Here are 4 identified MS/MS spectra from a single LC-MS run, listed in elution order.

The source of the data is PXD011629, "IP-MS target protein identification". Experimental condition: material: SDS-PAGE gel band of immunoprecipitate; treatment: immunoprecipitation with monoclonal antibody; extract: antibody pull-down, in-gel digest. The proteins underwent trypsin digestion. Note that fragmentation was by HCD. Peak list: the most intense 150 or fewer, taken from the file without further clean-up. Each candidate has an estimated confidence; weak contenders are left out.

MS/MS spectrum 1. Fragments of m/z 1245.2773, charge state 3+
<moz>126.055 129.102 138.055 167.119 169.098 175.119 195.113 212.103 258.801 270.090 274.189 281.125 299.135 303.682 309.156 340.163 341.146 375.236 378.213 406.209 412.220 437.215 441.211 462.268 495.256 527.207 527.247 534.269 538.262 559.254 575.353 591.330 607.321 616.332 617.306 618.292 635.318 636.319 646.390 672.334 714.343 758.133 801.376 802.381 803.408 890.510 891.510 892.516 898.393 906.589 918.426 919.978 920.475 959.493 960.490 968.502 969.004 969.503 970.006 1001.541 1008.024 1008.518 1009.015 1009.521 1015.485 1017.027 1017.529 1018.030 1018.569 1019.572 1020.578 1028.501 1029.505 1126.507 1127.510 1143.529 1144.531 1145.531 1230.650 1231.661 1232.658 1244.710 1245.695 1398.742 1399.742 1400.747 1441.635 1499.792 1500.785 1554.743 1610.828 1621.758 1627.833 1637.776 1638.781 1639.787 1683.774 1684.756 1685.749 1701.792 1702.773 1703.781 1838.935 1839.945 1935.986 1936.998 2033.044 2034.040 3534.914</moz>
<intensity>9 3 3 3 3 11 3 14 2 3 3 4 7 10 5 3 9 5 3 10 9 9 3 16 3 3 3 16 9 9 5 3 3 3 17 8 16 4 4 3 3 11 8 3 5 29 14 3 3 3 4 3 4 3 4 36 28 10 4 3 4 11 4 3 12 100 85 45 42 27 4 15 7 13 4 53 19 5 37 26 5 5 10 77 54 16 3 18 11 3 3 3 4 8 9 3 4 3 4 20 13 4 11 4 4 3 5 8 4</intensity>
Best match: GTAAENKENLDPSNLM(ox)PPPNQTPAPDQPFALSTVR - 0.99
Matched peaks:
  175.119 y1
  274.189 y2
  375.236 y3
  462.268 y4
  575.353 y5
  646.390 y6
  890.510 y8
  1018.569 y9
  1230.650 y11
  1398.742 y13
  1499.792 y14
  1627.833 y15
  1838.935 y17
  919.978 y17++
  1935.986 y18
  968.502 y18++
  2033.044 y19
  1017.027 y19++
  672.334 b7
  801.376 b8
  1028.501 b10
  1143.529 b11
  1554.743 b15
  1701.792 b16
  1001.541 y9-NH3
  607.321 y11-NH3++
  1610.828 y15-NH3
  959.493 y18-H2O++
  1008.024 y19-H2O++
  1008.518 y19-NH3++
  212.103 b3-H2O
  527.207 b6-NH3
  898.393 b9-NH3
  1126.507 b11-NH3
  1637.776 b16-CH4SO
  1683.774 b16-H2O
  1684.756 b16-NH3
  167.119 internal-PP-CO
  169.098 internal-PA
  195.113 internal-PP
  281.125 internal-PSN-H2O
  299.135 internal-PSN
  309.156 internal-PPN
  340.163 internal-PNQ
  341.146 internal-PDQ
  406.209 internal-PPPN
  412.220 internal-PSNL
  437.215 internal-PPNQ
  441.211 internal-PNQT
  534.269 internal-PPPNQ
  538.262 internal-PPNQT
  559.254 internal-PSNLM(ox)
  635.318 internal-PPPNQT
  636.319 internal-PPPNQT 13C
  802.381 b8 13C
  891.510 y8 13C
  892.516 y8 13C2
  920.475 y17++ 13C
  969.004 y18++ 13C
  969.503 y18++ 13C2
  970.006 y18++ 13C3
  1009.015 y19-NH3++ 13C
  1009.521 y19-NH3++ 13C2
  1017.529 y19++ 13C
  1018.030 y19++ 13C2
  1019.572 y9 13C
  1020.578 y9 13C2
  1029.505 b10 13C
  1127.510 b11-NH3 13C
  1144.531 b11 13C
  1145.531 b11 13C2
  1231.661 y11 13C
  1232.658 y11 13C2
  1399.742 y13 13C
  1400.747 y13 13C2
  1500.785 y14 13C
  1638.781 b16-CH4SO 13C
  1639.787 b16-CH4SO 13C2
  1685.749 b16-NH3 13C
  1839.945 y17 13C
  1936.998 y18 13C
  2034.040 y19 13C

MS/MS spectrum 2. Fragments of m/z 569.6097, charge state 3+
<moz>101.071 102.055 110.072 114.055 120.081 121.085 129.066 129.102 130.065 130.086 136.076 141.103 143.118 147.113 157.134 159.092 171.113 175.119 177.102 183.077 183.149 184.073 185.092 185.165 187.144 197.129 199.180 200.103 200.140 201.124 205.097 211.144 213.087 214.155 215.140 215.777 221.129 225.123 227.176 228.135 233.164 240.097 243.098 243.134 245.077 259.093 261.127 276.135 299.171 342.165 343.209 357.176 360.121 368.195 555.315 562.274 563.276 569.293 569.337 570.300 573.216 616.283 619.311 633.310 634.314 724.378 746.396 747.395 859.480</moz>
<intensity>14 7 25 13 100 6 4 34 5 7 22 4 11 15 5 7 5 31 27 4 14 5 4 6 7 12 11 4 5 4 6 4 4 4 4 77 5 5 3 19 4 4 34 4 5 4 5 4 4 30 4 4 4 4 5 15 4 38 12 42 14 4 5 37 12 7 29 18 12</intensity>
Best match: QADEEFQILANSWR - 0.99
Matched peaks:
  175.119 y1
  562.274 y4
  633.310 y5
  746.396 y6
  859.480 y7
  200.103 b2
  573.216 b5
  616.283 y5-NH3
  183.077 b2-NH3
  101.071 a1
  299.171 internal-LAN
  102.055 immonium E
  120.081 immonium F
  159.092 immonium W
  121.085 immonium F 13C
  563.276 y4 13C
  634.314 y5 13C
  747.395 y6 13C

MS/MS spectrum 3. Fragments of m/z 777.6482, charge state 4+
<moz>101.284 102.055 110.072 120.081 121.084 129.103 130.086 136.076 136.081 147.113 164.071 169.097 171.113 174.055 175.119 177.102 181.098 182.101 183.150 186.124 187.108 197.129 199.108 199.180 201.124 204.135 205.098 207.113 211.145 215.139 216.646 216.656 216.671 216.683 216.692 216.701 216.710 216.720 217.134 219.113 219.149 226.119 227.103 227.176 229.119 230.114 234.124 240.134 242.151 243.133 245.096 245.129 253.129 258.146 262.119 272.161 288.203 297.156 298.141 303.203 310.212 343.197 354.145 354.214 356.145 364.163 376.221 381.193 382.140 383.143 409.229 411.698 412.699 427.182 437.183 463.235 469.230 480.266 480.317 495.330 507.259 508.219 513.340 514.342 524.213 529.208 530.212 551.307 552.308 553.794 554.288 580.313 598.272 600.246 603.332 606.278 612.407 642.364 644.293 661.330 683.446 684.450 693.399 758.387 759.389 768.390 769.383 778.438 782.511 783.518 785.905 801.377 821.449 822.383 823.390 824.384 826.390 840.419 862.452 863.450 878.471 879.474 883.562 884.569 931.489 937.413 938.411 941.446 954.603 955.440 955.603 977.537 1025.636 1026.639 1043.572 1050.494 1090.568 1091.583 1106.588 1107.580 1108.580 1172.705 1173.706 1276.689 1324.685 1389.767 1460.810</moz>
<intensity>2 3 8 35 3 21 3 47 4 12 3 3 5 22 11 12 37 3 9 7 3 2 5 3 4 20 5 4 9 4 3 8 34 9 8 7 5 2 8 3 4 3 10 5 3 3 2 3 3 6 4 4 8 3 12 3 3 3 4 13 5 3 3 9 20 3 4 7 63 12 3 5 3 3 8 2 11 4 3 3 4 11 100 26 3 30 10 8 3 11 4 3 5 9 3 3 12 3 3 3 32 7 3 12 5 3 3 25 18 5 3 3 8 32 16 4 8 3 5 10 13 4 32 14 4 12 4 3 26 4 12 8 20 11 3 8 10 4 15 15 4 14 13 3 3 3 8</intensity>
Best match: KGPAPELQGVEVALAPEELELDPM(ox)AMTQK - 0.85; KGPAPELQGVEVALAPEELELDPMAM(ox)TQK - 0.15
Matched peaks (top candidate):
  147.113 y1
  376.221 y3
  507.259 y4
  822.383 y7
  411.698 y7++
  937.413 y8
  1050.494 y9
  186.124 b2
  354.214 b4
  580.313 b6
  693.399 b7
  821.449 b8
  878.471 b9
  977.537 b10
  1106.588 b11
  553.794 b11++
  603.332 b12++
  1276.689 b13
  1389.767 b14
  1460.810 b15
  129.103 y1-H2O
  130.086 y1-NH3
  258.146 y2-NH3
  245.129 y4-H2O++
  758.387 y7-CH4SO
  169.097 b2-NH3
  217.134 b5-H2O++
  480.266 b10-H2O++
  102.055 immonium E
  759.389 y7-CH4SO 13C
  823.390 y7 13C
  879.474 b9 13C
  938.411 y8 13C

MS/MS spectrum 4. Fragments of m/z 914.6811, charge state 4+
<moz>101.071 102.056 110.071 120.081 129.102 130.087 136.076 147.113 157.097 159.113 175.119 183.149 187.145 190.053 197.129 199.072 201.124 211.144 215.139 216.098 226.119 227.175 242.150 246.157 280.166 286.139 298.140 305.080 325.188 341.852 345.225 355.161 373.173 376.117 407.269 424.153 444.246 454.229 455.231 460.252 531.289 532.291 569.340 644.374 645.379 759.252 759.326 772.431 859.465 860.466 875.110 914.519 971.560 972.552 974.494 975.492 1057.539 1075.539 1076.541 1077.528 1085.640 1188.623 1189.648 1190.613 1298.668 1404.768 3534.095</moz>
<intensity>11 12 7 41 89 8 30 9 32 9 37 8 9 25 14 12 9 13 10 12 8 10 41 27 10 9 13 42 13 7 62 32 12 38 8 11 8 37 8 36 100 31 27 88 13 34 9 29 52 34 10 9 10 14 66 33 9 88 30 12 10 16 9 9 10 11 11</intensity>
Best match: GVESVFDIM(ox)EM(ox)EDEERNALLQLTDSQIADVAR - 0.90
Matched peaks:
  175.119 y1
  246.157 y2
  345.225 y3
  460.252 y4
  531.289 y5
  644.374 y6
  772.431 y7
  859.465 y8
  974.494 y9
  1075.539 y10
  1188.623 y11
  157.097 b2
  286.139 b3
  373.173 b4
  1057.539 y10-H2O
  1298.668 y12-H2O
  355.161 b4-H2O
  454.229 b5-H2O
  129.102 a2
  187.145 internal-LT-CO
  197.129 internal-LT-H2O
  215.139 internal-LT
  216.098 internal-SQ
  227.175 internal-LL
  242.150 internal-LQ
  101.071 immonium Q
  102.056 immonium E
  120.081 immonium F
  455.231 b5-H2O 13C
  532.291 y5 13C
  645.379 y6 13C
  860.466 y8 13C
  975.492 y9 13C
  1076.541 y10 13C